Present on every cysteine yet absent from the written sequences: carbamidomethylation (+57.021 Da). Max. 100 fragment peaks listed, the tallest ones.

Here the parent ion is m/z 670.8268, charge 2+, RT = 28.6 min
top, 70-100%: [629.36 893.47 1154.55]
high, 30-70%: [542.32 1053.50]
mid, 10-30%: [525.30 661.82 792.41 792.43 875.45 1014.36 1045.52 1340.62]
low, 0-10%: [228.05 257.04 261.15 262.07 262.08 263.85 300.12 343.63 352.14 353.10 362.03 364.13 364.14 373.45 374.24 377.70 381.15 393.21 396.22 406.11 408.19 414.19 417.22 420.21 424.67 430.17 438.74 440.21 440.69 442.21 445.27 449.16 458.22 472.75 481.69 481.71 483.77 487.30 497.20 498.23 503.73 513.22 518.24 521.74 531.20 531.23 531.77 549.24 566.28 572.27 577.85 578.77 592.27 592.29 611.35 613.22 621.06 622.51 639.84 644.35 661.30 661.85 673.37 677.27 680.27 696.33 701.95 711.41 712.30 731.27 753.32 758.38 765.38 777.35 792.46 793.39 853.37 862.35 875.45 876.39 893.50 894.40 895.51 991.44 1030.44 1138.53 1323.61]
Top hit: SVTCTYSPALNK (secure)
PTMs: only the fixed ones | Molecular formula: C57H93N15O20S | Theoretical neutral mass: 1339.6442 Da | Mass error: -3.8 ppm | Cleavages seen: 9 of 11 | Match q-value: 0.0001 | Source protein: Cellular tumor antigen p53 (TP53, P04637) | Protein positions: 121-132 | Species: Homo sapiens | Order not fixed by the main ion series: S1-V2, N11-K12
Peak identities: 261.15 is y2, 262.08 is int(TC), 374.24 is y3, 396.22 is int(PALN), 430.17 is b4-18, 445.27 is y4, 518.24 is y9-18^2+, 525.30 is y5-17, 531.23 is b5-18, 542.32 is y5, 549.24 is b5, 611.35 is y6-18, 629.36 is y6, 661.82 is precursor-18^2+, 712.30 is b6, 792.43 is y7, 875.45 is y8-18, 893.47 is y8, 1053.50 is y9, 1154.55 is y10

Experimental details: Sample from Homo sapiens. Sample conditions: strain: FreeStyle 293-F; material: cells; treatment: GIP (1-42); dose: 1 µM; time: 10 min. The digesting enzyme was trypsin.